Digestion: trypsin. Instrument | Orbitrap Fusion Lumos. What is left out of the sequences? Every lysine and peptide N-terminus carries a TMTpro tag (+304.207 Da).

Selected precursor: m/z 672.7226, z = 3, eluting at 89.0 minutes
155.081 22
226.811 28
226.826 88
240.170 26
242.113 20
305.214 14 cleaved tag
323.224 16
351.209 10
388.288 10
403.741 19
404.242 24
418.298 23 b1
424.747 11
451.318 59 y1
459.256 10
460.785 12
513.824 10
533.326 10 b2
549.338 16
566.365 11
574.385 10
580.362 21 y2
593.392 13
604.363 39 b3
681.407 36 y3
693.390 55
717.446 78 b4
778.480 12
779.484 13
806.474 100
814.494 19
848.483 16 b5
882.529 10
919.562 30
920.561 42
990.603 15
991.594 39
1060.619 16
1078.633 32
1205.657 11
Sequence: IDAIMSSLSITEK
Assignment confidence: very high, 99%
Alternatives: -
Modified residues: only the fixed ones; Mass error: -0.5 ppm; Share of listed intensity explained: 28%; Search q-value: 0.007; Observed mass: 2015.146 Da; Order not shown by the fragments: S6-I10